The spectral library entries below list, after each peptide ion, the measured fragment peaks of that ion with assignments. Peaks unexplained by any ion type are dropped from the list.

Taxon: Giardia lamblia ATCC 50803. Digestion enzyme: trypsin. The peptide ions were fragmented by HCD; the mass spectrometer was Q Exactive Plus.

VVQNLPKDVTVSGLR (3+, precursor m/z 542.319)
171.15	999	a2
175.12	847	y1
199.14	309	b2
432.26	605	y4
513.31	472	y5-H2O
531.33	346	y5
536.31	369	y10++
632.37	378	y6
704.90	252	y13-H2O++
705.39	601	y13-NH3++
713.90	321	y13++
763.44	288	y14++
846.47	276	y8
1071.62	622	y10
Certainty: 99%

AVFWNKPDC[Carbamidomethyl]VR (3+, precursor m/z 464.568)
120.08	983	imm. F
143.12	999	a2
159.09	162	imm. W
171.11	292	b2
175.12	120	y1
243.15	126	internal NK
301.13	51	internal WN
306.16	194	internal FW-CO
334.15	157	internal FW
387.70	56	y6++
434.22	99	y3
444.72	139	y7++
529.25	57	y8-NH3++
537.76	187	y8++
611.30	217	y9++
646.30	789	y5
774.39	107	y6
888.44	235	y7
Certainty: 99%

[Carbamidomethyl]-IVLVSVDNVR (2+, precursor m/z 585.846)
86.10	836	imm. L/I
87.06	81	imm. N
88.04	31	imm. D
143.12	999	a1
171.11	30	b1
175.12	155	y1
185.16	114	internal VL-CO
187.11	70	internal VS
213.16	61	internal VL
242.19	769	a2
270.18	399	b2
383.26	143	b3
388.23	115	y3
503.26	30	y4
602.33	35	y5
689.36	229	y6
788.43	283	y7
901.51	642	y8
1000.58	83	y9
Certainty: 85%